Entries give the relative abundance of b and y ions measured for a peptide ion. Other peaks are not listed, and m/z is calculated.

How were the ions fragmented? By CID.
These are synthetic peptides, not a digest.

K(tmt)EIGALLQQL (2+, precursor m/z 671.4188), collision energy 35
<peaks>
260.160, 70 (y2)
388.219, 70 (y3)
421.271, 80 (b6++)
477.813, 190 (b7++)
487.308, 70 (b2)
501.303, 90 (y4)
541.842, 220 (b8++)
600.392, 100 (b3)
605.871, 999 (b9++)
614.387, 150 (y5)
657.413, 50 (b4)
685.424, 10 (y6)
728.450, 100 (b5)
742.446, 40 (y7)
841.534, 200 (b6)
855.530, 50 (y8)
954.619, 330 (b7)
1082.677, 260 (b8)
</peaks>

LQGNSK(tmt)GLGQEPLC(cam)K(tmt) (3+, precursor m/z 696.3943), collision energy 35
<peaks>
242.150, 30 (b2)
268.657, 10 (y2++)
299.171, 20 (b3)
325.199, 30 (y3++)
373.725, 310 (y4++)
376.276, 180 (y1)
413.214, 20 (b4)
429.256, 20 (b6++)
438.247, 40 (y5++)
500.246, 30 (b5)
502.276, 40 (y6++)
514.309, 60 (b8++)
530.787, 40 (y7++)
536.306, 280 (y2)
542.819, 70 (b9++)
587.329, 20 (y8++)
606.849, 90 (b10++)
615.839, 440 (y9++)
649.390, 180 (y3)
671.370, 719 (b11++)
719.896, 50 (b12++)
746.443, 999 (y4)
776.438, 100 (b13++)
794.468, 50 (y10++)
837.984, 130 (y11++)
856.454, 70 (b14++)
857.504, 160 (b6)
875.486, 180 (y5)
895.006, 20 (y12++)
914.526, 60 (b7)
923.516, 350 (y13++)
987.546, 20 (y14++)
1003.544, 30 (y6)
1027.610, 60 (b8)
1060.566, 140 (y7)
1084.631, 40 (b9)
1212.690, 30 (b10)
1230.671, 10 (y9)
1341.732, 60 (b11)
</peaks>

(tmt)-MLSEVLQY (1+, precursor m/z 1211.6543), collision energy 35
<peaks>
361.211, 30 (b1)
474.295, 80 (b2)
561.327, 90 (b3)
690.369, 539 (b4)
789.438, 759 (b5)
902.522, 779 (b6)
1030.580, 999 (b7)
</peaks>

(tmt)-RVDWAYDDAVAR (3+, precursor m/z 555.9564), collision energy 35
<peaks>
175.119, 20 (y1)
193.639, 40 (b1++)
243.174, 20 (b2++)
246.156, 10 (y2)
300.687, 999 (b3++)
345.224, 40 (y3)
386.271, 30 (b1)
393.727, 50 (b4++)
416.262, 230 (y4)
429.245, 70 (b5++)
440.712, 40 (y8++)
485.340, 50 (b2)
510.777, 90 (b6++)
531.289, 220 (y5)
533.751, 50 (y9++)
568.290, 260 (b7++)
600.367, 50 (b3)
625.804, 340 (b8++)
640.799, 20 (y11++)
646.315, 90 (y6)
661.322, 230 (b9++)
710.857, 150 (b10++)
746.375, 160 (b11++)
809.379, 130 (y7)
857.483, 30 (b5)
880.416, 40 (y8)
1066.495, 310 (y9)
1321.637, 10 (b9)
</peaks>

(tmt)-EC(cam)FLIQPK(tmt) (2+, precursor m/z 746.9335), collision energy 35
<peaks>
359.213, 100 (b1)
376.276, 150 (y1)
473.328, 999 (y2)
519.243, 100 (b2)
601.387, 160 (y3)
666.312, 200 (b3)
714.471, 190 (y4)
779.396, 390 (b4)
827.555, 110 (y5)
892.480, 480 (b5)
974.624, 70 (y6)
1020.539, 709 (b6)
1117.591, 10 (b7)
1134.654, 120 (y7)
</peaks>

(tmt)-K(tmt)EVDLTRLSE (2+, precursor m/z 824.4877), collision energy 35
<peaks>
466.756, 20 (y8++)
504.278, 10 (y4)
522.329, 30 (b5++)
572.853, 30 (b6++)
587.428, 100 (b1)
605.325, 40 (y5)
650.903, 210 (b7++)
707.445, 50 (b8++)
716.471, 130 (b2)
718.409, 939 (y6)
750.961, 210 (b9++)
833.436, 50 (y7)
930.566, 999 (b4)
932.505, 120 (y8)
1043.650, 50 (b5)
1061.547, 90 (y9)
1144.698, 20 (b6)
</peaks>